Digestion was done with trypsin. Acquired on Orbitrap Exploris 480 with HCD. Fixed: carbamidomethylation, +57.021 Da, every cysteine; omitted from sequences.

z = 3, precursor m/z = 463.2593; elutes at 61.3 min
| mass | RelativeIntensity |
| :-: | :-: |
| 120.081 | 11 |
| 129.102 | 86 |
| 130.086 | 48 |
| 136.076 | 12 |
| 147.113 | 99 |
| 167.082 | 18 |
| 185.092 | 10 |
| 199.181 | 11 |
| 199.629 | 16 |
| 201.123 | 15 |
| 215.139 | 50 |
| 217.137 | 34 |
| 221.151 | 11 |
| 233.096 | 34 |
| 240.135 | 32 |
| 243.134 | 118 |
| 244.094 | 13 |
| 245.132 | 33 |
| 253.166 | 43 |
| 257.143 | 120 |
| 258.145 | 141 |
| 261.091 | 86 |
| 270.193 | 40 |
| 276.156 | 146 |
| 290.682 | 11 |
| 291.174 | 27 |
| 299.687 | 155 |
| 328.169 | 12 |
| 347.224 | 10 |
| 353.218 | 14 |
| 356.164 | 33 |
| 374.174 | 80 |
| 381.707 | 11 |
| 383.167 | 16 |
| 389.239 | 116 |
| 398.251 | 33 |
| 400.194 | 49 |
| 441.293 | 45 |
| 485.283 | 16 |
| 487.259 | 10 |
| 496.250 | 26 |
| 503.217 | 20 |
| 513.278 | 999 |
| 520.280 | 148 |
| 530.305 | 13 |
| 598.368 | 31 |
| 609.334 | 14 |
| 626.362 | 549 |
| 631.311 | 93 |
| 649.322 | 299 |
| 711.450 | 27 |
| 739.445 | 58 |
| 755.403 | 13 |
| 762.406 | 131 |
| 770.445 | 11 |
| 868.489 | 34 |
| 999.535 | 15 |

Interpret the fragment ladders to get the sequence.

For the precursor at m/z 463.2593 in charge state 3+, the neutral mass is 1386.756 Da.

y series | from C-terminus | start H2O + H+ (19.018):
y1 147.113: +128.095 = K
y2 276.156: +129.043 = E
y3 389.239: +113.083 = L/I
y4 520.280: +131.041 = M
y5 649.322: +129.042 = E
y6 762.406: +113.084 = L/I
Remainder from the last y ion to MH+: 625.36 = a gap, left open

Here is the b series, read from the N-terminus and starting from a proton (1.007):
b2 270.193: +269.186 = possibly L/I + R
b3 398.251: +128.058 = Q
b4 513.278: +115.027 = D
b5 626.362: +113.084 = L/I
b6 739.445: +113.083 = L/I
b7 868.489: +129.044 = E
b8 999.535: +131.046 = M
Last b ion to MH+ minus water: 370.22 = a gap, left open

Result: [269.186]QDLLEMLEK, incomplete where a mass is shown. Leu and Ile weigh the same, so both are written L.

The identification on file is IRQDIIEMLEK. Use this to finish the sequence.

Gap 269.186 -> IR (269.185)
Total: 1386.754 Da calculated, 1386.756 Da from the precursor.

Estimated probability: 0.99
Assignments:
y1: 147.113
y2: 276.156
y3: 389.239
y4: 520.280
y5: 649.322
y6: 762.406
y6^2: 381.707
b2: 270.193
b3: 398.251
b3^2: 199.629
b4: 513.278
b4^2: 257.143
b5: 626.362
b6: 739.445
b7: 868.489
b8: 999.535
y1-H2O: 129.102
y1-NH3: 130.086
y2-H2O: 258.145
y5-H2O: 631.311
b2-NH3: 253.166
b4-NH3: 496.250
b5-NH3: 609.334
a4: 485.283
a5: 598.368
a6: 711.450
internal IE-CO: 215.139
internal ML-CO: 217.137
internal EM-CO: 233.096
internal IE: 243.134
internal QD: 244.094
internal ML: 245.132
internal EM: 261.091
internal IEM-H2O: 356.164
internal IEM: 374.174
internal RQD: 400.194
internal IIEM: 487.259
internal EMLE: 503.217